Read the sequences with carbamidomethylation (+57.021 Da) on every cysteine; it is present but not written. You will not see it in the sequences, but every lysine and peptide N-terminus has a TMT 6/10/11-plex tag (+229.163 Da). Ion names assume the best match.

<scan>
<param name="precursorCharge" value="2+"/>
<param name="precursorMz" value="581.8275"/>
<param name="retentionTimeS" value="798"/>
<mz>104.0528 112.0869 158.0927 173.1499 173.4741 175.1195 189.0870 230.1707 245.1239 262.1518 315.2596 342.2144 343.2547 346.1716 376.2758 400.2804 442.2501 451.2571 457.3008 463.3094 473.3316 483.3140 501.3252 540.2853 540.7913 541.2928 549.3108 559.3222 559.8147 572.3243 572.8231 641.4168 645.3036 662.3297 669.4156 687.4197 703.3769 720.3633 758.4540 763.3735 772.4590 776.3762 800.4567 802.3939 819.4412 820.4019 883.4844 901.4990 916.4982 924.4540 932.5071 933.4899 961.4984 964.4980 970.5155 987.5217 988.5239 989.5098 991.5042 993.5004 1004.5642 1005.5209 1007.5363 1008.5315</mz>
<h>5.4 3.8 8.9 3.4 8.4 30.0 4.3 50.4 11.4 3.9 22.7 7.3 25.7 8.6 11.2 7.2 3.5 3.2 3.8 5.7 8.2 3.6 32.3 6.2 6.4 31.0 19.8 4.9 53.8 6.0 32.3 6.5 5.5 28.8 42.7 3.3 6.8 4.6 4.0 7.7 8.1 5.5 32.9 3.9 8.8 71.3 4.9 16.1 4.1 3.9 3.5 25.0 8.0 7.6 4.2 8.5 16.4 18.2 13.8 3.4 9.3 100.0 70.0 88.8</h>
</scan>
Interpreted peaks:
820.4019,y8
230.1707,cleaved tag
669.4156,b5
800.4567,b6
572.8231,precursor-H2O(2+)
501.3252,b3
175.1195,y1
662.3297,y6
343.2547,b1
315.2596,a1
901.4990,b7
245.1239,y2-NH3
158.0927,y1-NH3
346.1716,y3-NH3
473.3316,a3
772.4590,a6
763.3735,y7
400.2804,b2
641.4168,a5
645.3036,y6-NH3
104.0528,imm(M)
883.4844,b7-H2O
189.0870,TS internal
970.5155,b8-H2O
262.1518,y2
802.3939,y8-H2O
112.0869,imm(R-NH3)
483.3140,b3-H2O
Peptide call: IGTPAMTSR
Conf.: almost certain, 99%
Elemental formula: C46[13C]4H88N13[15N]O15S; Monoisotopic mass: 1161.6379 Da; Cleavages seen: 7 of 8; From protein: Serine hydroxymethyltransferase (CHLRE_06g293950v5, A0A2K3DQH9); Position in protein: 408-416; Taxon: Chlamydomonas reinhardtii; Precursor neutral mass: 1161.640 Da

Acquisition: Species of origin: Chlamydomonas reinhardtii. Conditions of this sample: material: extracellular vesicles from culture medium. The proteins underwent trypsin digestion. Spectra from Orbitrap Fusion, fragmentation method HCD.